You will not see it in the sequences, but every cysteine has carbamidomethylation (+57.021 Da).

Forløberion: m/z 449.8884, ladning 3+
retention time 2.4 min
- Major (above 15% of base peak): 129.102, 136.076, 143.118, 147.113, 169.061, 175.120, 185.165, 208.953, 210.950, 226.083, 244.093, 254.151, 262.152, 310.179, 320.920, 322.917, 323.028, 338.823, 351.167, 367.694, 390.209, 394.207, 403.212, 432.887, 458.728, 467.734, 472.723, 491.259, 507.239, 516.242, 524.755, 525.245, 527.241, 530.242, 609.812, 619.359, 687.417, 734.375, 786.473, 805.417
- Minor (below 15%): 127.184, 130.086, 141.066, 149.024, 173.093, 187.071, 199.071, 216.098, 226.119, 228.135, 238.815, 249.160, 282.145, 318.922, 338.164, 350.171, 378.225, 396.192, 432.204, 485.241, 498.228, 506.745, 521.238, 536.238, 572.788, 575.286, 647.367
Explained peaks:
* 175.120 = y1
* 262.152 = y2
* 390.209 = y3
* 491.259 = y4
* 619.359 = y5
* 310.179 = y5^2+
* 734.375 = y6
* 367.694 = y6^2+
* 805.417 = y7
* 403.212 = y7^2+
* 467.734 = y8^2+
* 524.755 = y9^2+
* 350.171 = y9^3+
* 609.812 = y11^2+
* 187.071 = b2
* 394.207 = y7-H2O^2+
* 458.728 = y8-H2O^2+
* 516.242 = y9-NH3^2+
* 572.788 = y10-NH3^2+
* 169.061 = b2-H2O
* 282.145 = b3-H2O
* 396.192 = b4-H2O
* 216.098 = int(QS)
* 226.083 = int(NE-H2O)
* 228.135 = int(IN)
* 244.093 = int(NE)
Likeliest peptide: EGINEADKTQSR [very high]
Molecular formula: C53H90N18O23 | Monoisotopic mass: 1346.6426 Da | Mass error: +0.6 ppm | Share of listed intensity explained: 50% | Measured neutral mass: 1346.643 Da | Residues whose order the peaks leave open: none

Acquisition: The digesting enzyme was trypsin. MS/MS fragmentation: HCD.